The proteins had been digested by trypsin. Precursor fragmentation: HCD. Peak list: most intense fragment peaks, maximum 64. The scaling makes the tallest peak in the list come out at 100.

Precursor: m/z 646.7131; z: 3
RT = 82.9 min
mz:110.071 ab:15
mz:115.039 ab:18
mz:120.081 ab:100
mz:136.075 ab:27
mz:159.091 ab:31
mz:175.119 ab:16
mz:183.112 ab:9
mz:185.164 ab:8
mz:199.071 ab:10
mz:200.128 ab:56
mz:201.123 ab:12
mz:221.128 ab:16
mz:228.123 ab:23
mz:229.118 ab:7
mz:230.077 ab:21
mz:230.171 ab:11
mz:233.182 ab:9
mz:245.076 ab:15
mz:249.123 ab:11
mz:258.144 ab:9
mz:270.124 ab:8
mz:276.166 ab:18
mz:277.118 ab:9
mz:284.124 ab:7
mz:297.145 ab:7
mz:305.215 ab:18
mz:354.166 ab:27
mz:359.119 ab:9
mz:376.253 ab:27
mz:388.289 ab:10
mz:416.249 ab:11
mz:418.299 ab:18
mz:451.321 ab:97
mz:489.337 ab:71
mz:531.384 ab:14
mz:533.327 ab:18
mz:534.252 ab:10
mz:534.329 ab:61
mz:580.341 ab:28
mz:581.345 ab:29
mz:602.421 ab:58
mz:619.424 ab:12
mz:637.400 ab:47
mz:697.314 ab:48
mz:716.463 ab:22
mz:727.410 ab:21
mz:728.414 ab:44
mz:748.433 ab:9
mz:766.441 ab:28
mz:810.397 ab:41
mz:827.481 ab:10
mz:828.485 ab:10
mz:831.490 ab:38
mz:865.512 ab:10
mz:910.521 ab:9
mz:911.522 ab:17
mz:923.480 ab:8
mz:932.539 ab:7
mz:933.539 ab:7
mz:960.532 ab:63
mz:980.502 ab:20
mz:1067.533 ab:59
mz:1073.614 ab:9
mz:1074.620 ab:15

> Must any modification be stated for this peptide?
Yes, it is modified: a TMTpro tag on the N-terminus and a TMTpro tag on K11.

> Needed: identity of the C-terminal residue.
Lysine, written K.

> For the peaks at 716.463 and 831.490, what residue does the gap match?
Gap: 115.027 | Match: aspartate (D) | Residue mass: 115.027

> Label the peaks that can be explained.
W immonium	159.09
tag ion	305.22
internal-NDE	359.12
b1	376.25
y1	451.32
b2	489.34
b3	602.42
y2	637.40
b4	716.46
y3-H2O	748.43
y3	766.44
b5	831.49
y4	865.51
a6	932.54
a6 iso1	933.54
b6	960.53
b7	1073.61

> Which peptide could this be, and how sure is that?
(tmtpro)-ALINDELVEWK(tmtpro)
Confidence: 99%